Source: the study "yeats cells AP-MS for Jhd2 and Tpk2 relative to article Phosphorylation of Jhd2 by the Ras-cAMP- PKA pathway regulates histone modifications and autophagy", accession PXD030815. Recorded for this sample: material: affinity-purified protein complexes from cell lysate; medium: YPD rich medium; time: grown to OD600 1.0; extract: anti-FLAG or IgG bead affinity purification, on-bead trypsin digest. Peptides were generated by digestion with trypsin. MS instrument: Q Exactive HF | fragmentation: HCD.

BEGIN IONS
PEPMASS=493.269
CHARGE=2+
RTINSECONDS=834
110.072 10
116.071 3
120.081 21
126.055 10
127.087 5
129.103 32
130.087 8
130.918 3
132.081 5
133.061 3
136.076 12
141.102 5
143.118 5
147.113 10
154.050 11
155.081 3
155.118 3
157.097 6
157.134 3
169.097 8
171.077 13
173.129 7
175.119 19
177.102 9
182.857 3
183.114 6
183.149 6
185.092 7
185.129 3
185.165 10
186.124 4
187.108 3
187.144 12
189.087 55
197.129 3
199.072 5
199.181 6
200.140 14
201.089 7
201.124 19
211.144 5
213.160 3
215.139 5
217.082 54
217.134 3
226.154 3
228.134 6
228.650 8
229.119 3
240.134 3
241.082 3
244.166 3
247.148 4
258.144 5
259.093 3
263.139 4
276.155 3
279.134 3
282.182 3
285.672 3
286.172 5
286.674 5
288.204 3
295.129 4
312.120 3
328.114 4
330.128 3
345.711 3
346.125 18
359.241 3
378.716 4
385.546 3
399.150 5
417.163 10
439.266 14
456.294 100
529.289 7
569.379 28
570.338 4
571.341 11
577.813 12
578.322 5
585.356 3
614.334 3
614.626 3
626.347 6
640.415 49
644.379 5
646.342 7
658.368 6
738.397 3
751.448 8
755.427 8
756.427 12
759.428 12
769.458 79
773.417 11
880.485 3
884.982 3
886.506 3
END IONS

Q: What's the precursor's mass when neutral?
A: (m/z − 1.00728) × 2 = 984.523 Da.

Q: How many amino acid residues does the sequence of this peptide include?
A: 9 residues.

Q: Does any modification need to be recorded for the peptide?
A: No modification to report.

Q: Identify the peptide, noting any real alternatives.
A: SEEALPAIR (high)

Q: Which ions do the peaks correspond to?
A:
y4: 456.294
y7: 769.458
a2: 189.087
b2: 217.082
y6: 640.415
y5: 569.379
y1: 175.119
b3: 346.125
y4-NH3: 439.266
b4: 417.163
y7-H2O: 751.448
y4^2: 228.650
int(PA): 169.097
int(EA): 201.089
int(LP-CO): 183.149
int(PA-CO): 141.102
int(LP): 211.144
b2-H2O: 199.072
b4-H2O: 399.150
b3-H2O: 328.114
y8-H2O: 880.485
int(ALP): 282.182
int(EEA-H2O): 312.120
y3: 359.241
int(EE-H2O): 241.082
y2: 288.204
int(EEA): 330.128
int(EE): 259.093
int(AL): 185.129
int(AL-CO): 157.134

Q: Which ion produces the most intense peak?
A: It is y4 at m/z 456.294: the last 4 residues (PAIR), charge 1+.

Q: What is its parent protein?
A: V-type proton ATPase subunit E (VMA4, P22203), residues 211 to 219.

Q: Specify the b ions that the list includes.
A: b2, b3 and b4.